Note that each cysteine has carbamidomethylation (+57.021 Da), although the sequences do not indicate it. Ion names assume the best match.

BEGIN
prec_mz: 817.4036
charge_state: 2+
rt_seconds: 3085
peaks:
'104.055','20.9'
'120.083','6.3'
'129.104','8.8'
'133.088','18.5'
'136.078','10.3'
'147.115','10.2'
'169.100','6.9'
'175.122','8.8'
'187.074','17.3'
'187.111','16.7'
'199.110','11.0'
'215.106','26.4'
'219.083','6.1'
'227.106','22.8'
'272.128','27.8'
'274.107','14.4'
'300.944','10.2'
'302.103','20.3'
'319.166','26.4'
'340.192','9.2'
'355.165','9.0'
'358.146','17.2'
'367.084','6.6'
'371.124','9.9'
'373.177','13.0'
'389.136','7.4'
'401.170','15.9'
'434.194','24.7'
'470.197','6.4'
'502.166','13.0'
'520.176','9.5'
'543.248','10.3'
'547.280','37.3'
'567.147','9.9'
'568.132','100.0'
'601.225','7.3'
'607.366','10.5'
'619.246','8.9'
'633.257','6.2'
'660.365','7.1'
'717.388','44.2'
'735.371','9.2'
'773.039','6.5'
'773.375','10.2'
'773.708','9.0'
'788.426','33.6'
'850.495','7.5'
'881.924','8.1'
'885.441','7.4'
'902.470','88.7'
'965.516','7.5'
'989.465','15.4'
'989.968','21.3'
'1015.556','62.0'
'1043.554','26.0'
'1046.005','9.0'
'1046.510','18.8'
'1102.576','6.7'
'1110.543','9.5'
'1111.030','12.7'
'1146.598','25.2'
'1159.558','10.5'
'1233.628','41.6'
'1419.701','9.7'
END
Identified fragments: 104.055 [imm M] | 129.104 [y1-H2O] | 147.115 [y1] | 187.074 [GE internal] | 187.111 [a2] | 215.106 [b2] | 219.083 [SM internal] | 272.128 [b3] | 274.107 [GES internal] | 302.103 [DGE internal] | 319.166 [y3] | 373.177 [a4] | 389.136 [DGES internal] | 401.170 [b4] | 434.194 [y4] | 470.197 [b5-H2O] | 547.280 [y5] | 619.246 [b6] | 660.365 [y6] | 717.388 [y7] | 788.426 [y8] | 885.441 [y9-NH3] | 902.470 [y9] | 1015.556 [y10] | 1146.598 [y11] | 1233.628 [y12] | 1419.701 [y14]
Proposed peptides:
- VDGESMINAGILDGDK - secure, 99%
Mods: none | Molecular formula: C67H112N18O27S | Explained intensity: 56% | Cleavages seen: 13 of 15 | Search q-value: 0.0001 | Organism: Brochothrix thermosphacta | Neutral mass: 1632.793 Da | Order not fixed by the main ion series: V1-D2, G14-D15
Probable second peptide in the scan: MPELSEYEYGFHDKDVSVFR/3 at m/z 816.72, with 175.122 [y1] | 358.146 [b3] | 607.366 [y5] | 850.495 [y7] | 965.516 [y8] | 1102.576 [y9]

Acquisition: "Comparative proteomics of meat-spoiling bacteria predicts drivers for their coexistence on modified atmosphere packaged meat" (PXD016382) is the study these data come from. Sample conditions: material: bacterial cells; medium: meat simulation medium; time: exponential growth phase. Protease for the digest: trypsin. Mass spectrometer Q Exactive HF-X, fragmentation HCD.